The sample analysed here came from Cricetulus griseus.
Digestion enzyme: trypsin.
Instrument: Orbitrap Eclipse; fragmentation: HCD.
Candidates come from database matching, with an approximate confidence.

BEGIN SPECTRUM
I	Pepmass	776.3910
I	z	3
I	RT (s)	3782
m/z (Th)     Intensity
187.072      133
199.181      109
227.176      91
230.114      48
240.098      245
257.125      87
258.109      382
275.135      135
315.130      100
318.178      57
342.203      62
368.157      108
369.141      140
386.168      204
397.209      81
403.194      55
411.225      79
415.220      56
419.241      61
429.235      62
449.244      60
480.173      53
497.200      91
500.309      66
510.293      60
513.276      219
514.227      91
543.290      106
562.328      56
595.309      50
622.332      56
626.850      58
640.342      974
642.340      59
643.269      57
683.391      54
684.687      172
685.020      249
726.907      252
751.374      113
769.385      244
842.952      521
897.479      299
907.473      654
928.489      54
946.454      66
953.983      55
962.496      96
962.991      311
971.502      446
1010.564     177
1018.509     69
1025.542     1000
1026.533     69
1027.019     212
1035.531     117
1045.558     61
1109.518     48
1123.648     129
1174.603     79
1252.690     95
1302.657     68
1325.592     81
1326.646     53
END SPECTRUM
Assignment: AGEQQEMTSLELLKEPPGAGNK - high, 99%
Calculated mass: 2326.1475 Da | Bonds covered: 14 of 21 | Order not fixed by the main ion series: A1-E3, M7-T8, P17-A19, G20-K22
Peaks accounted for:
* 640.342 = y7
* 907.473 = y17 2+
* 842.952 = y16 2+
* 971.502 = y18 2+
* 258.109 = b3
* 962.991 = y18-NH3 2+
* 897.479 = y9
* 726.907 = y14 2+
* 240.098 = b3-H2O
* 769.385 = y8
* 1027.019 = y19-NH3 2+
* 386.168 = b4
* 1010.564 = y10
* 369.141 = b4-NH3
* 187.072 = int(GE)
* 1123.648 = y11
* 1035.531 = y19 2+
* 751.374 = y8-H2O
* 368.157 = b4-H2O
* 543.290 = y6
* 315.130 = int(GEQ)
* 962.496 = y18-H2O 2+
* 1252.690 = y12
* 497.200 = b5-NH3
* 514.227 = b5
* 257.125 = int(QQ)
* 1026.533 = y19-H2O 2+
* 449.244 = y9 2+
* 626.850 = y12 2+
* 318.178 = y3
* 643.269 = b6
* 562.328 = y11 2+
* 683.391 = y13 2+
* 230.114 = a3
Probably mixed in: ILTDYGFEGHPFR, charge 2, m/z 776.39; its peaks: b2 227.176, y3 419.241, y8 946.454, y9 1109.518, y11 1325.592